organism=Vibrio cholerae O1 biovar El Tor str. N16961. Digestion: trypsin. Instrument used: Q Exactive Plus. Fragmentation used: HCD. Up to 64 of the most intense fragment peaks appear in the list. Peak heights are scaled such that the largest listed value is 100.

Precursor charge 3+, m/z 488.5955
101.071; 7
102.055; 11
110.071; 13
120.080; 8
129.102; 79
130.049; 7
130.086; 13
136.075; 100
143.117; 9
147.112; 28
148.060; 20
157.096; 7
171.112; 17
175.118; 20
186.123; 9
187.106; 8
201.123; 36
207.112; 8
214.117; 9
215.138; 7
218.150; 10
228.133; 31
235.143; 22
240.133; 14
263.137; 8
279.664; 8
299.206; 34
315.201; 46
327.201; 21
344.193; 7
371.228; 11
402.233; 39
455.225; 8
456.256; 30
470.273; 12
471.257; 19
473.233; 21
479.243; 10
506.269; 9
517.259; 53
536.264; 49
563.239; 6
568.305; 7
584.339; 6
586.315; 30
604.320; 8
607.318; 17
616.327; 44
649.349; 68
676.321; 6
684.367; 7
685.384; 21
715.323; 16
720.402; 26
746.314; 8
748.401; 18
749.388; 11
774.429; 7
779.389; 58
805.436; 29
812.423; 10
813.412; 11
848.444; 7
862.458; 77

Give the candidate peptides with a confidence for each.
1) TNKEIVYVDSPAK (99%)

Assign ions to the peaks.
ion	m/z
imm E	102.055
y1-H2O+	129.102
y1-NH3+	130.086
imm Y	136.075
y1+	147.112
y2-NH3+	201.123
y2+	218.150
y3+	315.201
b3+	344.193
int. KEI	371.228
y4+	402.233
b4-H2O+	455.225
b4+	473.233
y5+	517.259
b5-H2O+	568.305
b5+	586.315
y6+	616.327
b6+	685.384
y7+	779.389
b7+	848.444

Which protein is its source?
Elongation factor 4 (lepA, Q9KPB0), residues 377 to 389.

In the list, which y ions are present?
y1, y2, y3, y4, y5, y6 and y7.

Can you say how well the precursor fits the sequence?
Theory gives m/z 488.5962; the error is then -1.4 ppm.